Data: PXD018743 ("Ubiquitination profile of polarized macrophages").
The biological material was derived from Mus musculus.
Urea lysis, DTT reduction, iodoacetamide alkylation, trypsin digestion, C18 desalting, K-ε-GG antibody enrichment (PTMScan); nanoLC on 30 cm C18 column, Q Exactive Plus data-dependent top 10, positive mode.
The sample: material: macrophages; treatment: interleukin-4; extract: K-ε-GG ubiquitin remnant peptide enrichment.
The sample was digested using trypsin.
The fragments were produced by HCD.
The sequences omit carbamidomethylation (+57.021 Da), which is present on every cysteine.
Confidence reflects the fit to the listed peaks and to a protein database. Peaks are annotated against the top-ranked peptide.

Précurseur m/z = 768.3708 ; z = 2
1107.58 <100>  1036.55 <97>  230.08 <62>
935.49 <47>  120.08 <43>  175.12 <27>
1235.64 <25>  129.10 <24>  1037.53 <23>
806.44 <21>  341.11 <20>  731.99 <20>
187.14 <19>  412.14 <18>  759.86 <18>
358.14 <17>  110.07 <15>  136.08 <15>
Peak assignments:
- y1, 175.12
- y6, 935.49
- y7, 1036.55
- y8, 1107.58
- y10, 1235.64
- b2, 230.08
- b4, 358.14
- b4-NH3, 341.11
- b5-NH3, 412.14
- prec-NH3++, 759.86
- immonium F, 120.08
Top candidate: DNAGAATEEFIK[GG]R [90%]
Mods: a diglycine remnant of ubiquitin on K12 | Elemental formula: C64H102N20O24 | Error: -6.9 ppm | Matched intensity: 78% | Bond coverage: 7 of 12 | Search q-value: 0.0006 | Source protein: Fructose-bisphosphate aldolase C (Aldoc, P05063) | Observed mass: 1534.727 Da | Residues whose order the peaks leave open: D1-N2, E8-K12